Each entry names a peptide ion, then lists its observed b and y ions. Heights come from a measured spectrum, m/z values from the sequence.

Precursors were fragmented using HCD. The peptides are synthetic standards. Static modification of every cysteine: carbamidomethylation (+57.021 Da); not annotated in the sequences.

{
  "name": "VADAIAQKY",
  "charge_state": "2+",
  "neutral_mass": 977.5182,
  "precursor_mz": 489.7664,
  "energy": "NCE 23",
  "peakList": [[171.1128, 29, "b2"], [182.0812, 100, "y1"], [286.1397, 16, "b3"], [310.1761, 10, "y2"], [357.1768, 24, "b4"], [399.2294, 17, "b8++"], [438.2347, 7, "y3"], [470.2609, 9, "b5"], [509.2718, 31, "y4"], [541.2980, 3, "b6"], [622.3559, 25, "y5"], [669.3566, 7, "b7"], [693.3930, 13, "y6"], [797.4516, 34, "b8"], [808.4199, 85, "y7"]]
}

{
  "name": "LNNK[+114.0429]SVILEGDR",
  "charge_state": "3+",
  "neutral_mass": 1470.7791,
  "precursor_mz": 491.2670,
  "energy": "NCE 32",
  "peakList": [[175.1190, 20, "y1"], [228.1343, 8, "b2"], [290.1459, 2, "y2"], [295.1506, 4, "y5++"], [342.1772, 4, "b3"], [347.1674, 42, "y3"], [351.6927, 1, "y6++"], [476.2100, 73, "y4"], [584.3151, 6, "b4"], [589.2940, 100, "y5"], [671.3471, 7, "b5"], [702.3781, 40, "y6"], [770.4155, 20, "b6"], [801.4465, 4, "y7"], [883.4996, 7, "b7"], [888.4785, 6, "y8"]]
}

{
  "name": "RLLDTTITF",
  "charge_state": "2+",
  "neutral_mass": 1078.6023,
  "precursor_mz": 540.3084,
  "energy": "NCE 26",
  "peakList": [[166.0863, 42, "y1"], [267.1339, 100, "y2"], [350.7030, 2, "b6++"], [380.2180, 2, "y3"], [383.2765, 1, "b3"], [407.2451, 4, "b7++"], [457.7689, 35, "b8++"], [498.3035, 3, "b4"], [599.3511, 2, "b5"], [700.3988, 19, "b6"], [813.4828, 56, "b7"], [914.5306, 17, "b8"]]
}

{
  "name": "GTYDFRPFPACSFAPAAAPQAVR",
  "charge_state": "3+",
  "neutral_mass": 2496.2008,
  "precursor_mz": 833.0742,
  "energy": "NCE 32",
  "peakList": [[159.0764, 2, "b2"], [175.1190, 4, "y1"], [285.6715, 2, "y5++"], [345.2245, 1, "y3"], [437.1667, 1, "b4"], [440.7536, 14, "y9++"], [476.2722, 2, "y10++"], [541.2587, 2, "b9++"], [570.3358, 22, "y5"], [576.7773, 3, "b10++"], [641.3729, 11, "y6"], [656.7926, 2, "b11++"], [700.3086, 2, "b12++"], [712.4100, 19, "y7"], [740.3362, 4, "b6"], [773.8428, 2, "b13++"], [783.4471, 14, "y8"], [809.3614, 2, "b14++"], [880.4999, 100, "y9"], [951.5370, 15, "y10"], [984.4574, 11, "b8"], [1088.5415, 2, "y20++"], [1098.6055, 3, "y11"], [1152.5472, 6, "b10"], [1185.6375, 3, "y12"], [1312.5779, 2, "b11"], [1399.6100, 3, "b12"], [1617.7155, 4, "b14"]]
}

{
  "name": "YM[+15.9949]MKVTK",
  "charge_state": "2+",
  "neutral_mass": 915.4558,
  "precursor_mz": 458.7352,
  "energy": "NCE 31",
  "peakList": [[147.1128, 69, "y1"], [248.1605, 51, "y2"], [303.6858, 3, "y5++"], [311.1060, 34, "b2"], [347.2289, 37, "y3"], [377.2035, 51, "y6++"], [442.1465, 11, "b3"], [475.3239, 33, "y4"], [570.2415, 7, "b4"], [606.3643, 100, "y5"], [669.3099, 14, "b5"], [753.3997, 66, "y6"], [770.3575, 8, "b6"]]
}

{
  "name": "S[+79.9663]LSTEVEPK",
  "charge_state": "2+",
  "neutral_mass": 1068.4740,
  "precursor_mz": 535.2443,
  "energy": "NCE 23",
  "peakList": [[147.1128, 16, "y1"], [244.1656, 87, "y2"], [281.0897, 39, "b2"], [368.1217, 13, "b3"], [373.2082, 15, "y3"], [472.2766, 19, "y4"], [601.3192, 22, "y5"], [702.3668, 51, "y6"], [789.3989, 100, "y7"]]
}

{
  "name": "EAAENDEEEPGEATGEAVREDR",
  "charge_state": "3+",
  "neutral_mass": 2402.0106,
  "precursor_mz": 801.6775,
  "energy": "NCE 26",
  "peakList": [[175.1190, 4, "y1"], [201.0870, 20, "b2"], [272.1241, 7, "b3"], [290.1459, 3, "y2"], [401.1667, 4, "b4"], [466.2332, 2, "y8++"], [515.2096, 2, "b5"], [516.7571, 3, "y9++"], [552.2756, 6, "y10++"], [616.7969, 2, "y11++"], [630.2366, 3, "b6"], [645.3077, 4, "y12++"], [693.8340, 100, "y13++"], [758.3553, 34, "y14++"], [822.8766, 38, "y15++"], [887.3979, 33, "y16++"], [944.9114, 39, "y17++"], [992.9219, 3, "b19++"], [1001.9329, 56, "y18++"], [1017.3643, 2, "b9"], [1057.4432, 5, "b20++"], [1066.4541, 21, "y19++"], [1101.9727, 18, "y20++"]]
}

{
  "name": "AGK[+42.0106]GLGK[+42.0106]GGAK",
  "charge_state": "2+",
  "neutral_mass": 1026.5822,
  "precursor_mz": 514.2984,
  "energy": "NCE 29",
  "peakList": [[147.1128, 11, "y1"], [218.1499, 2, "y2"], [275.1714, 4, "y3"], [299.1714, 6, "b3"], [332.1928, 12, "y4"], [356.1928, 10, "b4"], [377.2163, 2, "b8++"], [405.7271, 3, "b9++"], [469.2769, 9, "b5"], [502.2984, 4, "y5"], [559.3198, 35, "y6"], [672.4039, 16, "y7"], [729.4254, 100, "y8"], [810.4468, 2, "b9"], [881.4839, 3, "b10"]]
}

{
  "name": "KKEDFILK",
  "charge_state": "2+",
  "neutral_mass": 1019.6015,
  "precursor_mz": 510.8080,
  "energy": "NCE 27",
  "peakList": [[147.1128, 61, "y1"], [257.1972, 15, "b2"], [260.1969, 45, "y2"], [373.2809, 5, "y3"], [381.2133, 7, "b6++"], [386.2398, 5, "b3"], [437.7553, 6, "b7++"], [446.7606, 31, "y7++"], [501.2667, 22, "b4"], [520.3494, 31, "y4"], [635.3763, 13, "y5"], [648.3351, 7, "b5"], [761.4192, 44, "b6"], [764.4189, 79, "y6"], [874.5033, 55, "b7"], [892.5139, 100, "y7"]]
}

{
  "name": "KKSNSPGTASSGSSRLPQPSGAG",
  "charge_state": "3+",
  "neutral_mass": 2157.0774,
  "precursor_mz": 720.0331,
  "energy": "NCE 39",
  "peakList": [[129.1022, 59, "b2++"], [147.0764, 27, "y2"], [204.0979, 9, "y3"], [257.1972, 17, "b2"], [291.1299, 16, "y4"], [321.6821, 2, "b6++"], [344.2292, 7, "b3"], [388.1827, 100, "y5"], [400.7167, 4, "b8++"], [436.2352, 3, "b9++"], [458.2722, 10, "b4"], [479.7513, 6, "b10++"], [545.3042, 24, "b5"], [613.2940, 9, "y7"], [642.3569, 3, "b6"], [699.3784, 7, "b7"], [716.8606, 20, "b15++"], [726.3781, 14, "y8"], [773.4026, 15, "b16++"], [800.4261, 7, "b8"], [821.9290, 19, "b17++"], [871.4632, 11, "b9"], [882.4792, 9, "y9"], [885.9583, 64, "b18++"], [958.4952, 4, "b10"], [969.5112, 13, "y10"], [1006.5114, 6, "b21++"], [1056.5432, 9, "y11"], [1113.5647, 15, "y12"], [1200.5967, 10, "y13"], [1287.6288, 6, "y14"]]
}

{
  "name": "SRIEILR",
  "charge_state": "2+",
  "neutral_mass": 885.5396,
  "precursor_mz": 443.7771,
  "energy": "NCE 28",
  "peakList": [[175.1190, 100, "y1"], [243.6372, 1, "b4++"], [244.1404, 18, "b2"], [288.2030, 9, "y2"], [300.1792, 3, "b5++"], [357.2245, 4, "b3"], [400.2610, 6, "y6++"], [401.2871, 38, "y3"], [486.2671, 46, "b4"], [530.3297, 36, "y4"], [599.3511, 66, "b5"], [643.4138, 92, "y5"], [712.4352, 78, "b6"]]
}

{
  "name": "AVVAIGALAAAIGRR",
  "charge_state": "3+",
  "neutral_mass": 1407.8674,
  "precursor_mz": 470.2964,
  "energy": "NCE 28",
  "peakList": [[171.1128, 24, "b2"], [175.1190, 2, "y1"], [270.1812, 8, "b3"], [341.2183, 6, "b4"], [414.2641, 1, "y8++"], [449.7827, 3, "y9++"], [478.2934, 34, "y10++"], [534.8354, 38, "y11++"], [570.3540, 67, "y12++"], [619.8882, 100, "y13++"], [669.4224, 1, "y14++"]]
}

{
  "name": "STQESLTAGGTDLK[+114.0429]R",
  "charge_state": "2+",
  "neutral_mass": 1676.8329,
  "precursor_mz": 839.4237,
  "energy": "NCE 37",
  "peakList": [[175.1190, 27, "y1"], [189.0870, 10, "b2"], [317.1456, 6, "b3"], [417.2568, 6, "y2"], [446.1881, 12, "b4"], [530.3409, 48, "y3"], [645.3679, 6, "y4"], [746.4155, 9, "y5"], [803.4370, 19, "y6"], [860.4584, 88, "y7"], [931.4955, 72, "y8"], [1032.5432, 100, "y9"], [1145.6273, 32, "y10"], [1232.6593, 39, "y11"], [1361.7019, 17, "y12"]]
}

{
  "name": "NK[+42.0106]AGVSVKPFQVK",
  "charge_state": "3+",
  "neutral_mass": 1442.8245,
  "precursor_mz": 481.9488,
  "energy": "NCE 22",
  "peakList": [[147.1128, 2, "y1"], [285.1557, 26, "b2"], [309.6841, 2, "y5++"], [356.1928, 3, "b3"], [373.7316, 1, "y6++"], [466.7818, 4, "y8++"], [512.2827, 1, "b5"], [516.3160, 1, "y9++"], [544.8268, 26, "y10++"], [580.3453, 100, "y11++"], [618.3610, 10, "y5"], [665.3981, 9, "y12++"], [746.4559, 1, "y6"]]
}